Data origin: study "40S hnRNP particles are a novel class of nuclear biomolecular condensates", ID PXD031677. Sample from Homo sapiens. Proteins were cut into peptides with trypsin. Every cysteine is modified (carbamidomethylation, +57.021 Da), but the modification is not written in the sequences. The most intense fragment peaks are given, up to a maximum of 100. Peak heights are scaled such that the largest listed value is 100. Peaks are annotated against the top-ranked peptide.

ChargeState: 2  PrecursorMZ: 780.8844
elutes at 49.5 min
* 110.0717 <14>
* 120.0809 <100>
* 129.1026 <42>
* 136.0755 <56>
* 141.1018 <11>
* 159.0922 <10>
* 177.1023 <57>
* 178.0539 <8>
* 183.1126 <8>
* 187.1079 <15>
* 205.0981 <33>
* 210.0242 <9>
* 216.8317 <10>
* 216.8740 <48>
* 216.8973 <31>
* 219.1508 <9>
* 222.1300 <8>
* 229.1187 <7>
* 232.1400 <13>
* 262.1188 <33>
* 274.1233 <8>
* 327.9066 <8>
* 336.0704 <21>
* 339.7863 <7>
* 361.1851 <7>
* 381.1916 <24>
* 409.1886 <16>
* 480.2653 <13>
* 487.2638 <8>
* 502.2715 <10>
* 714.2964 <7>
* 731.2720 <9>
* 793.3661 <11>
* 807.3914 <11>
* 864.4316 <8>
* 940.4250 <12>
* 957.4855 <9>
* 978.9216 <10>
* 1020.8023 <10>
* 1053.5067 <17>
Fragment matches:
120.0809 immonium F
177.1023 a2+
205.0981 b2+
262.1188 b3+
381.1916 a4+
409.1886 b4+
793.3661 y7+
940.4250 y8+
1053.5067 y9+
Peptide: GFGFVLFKESESVD
Match confidence: 80%
Neutral mass: 1559.754 Da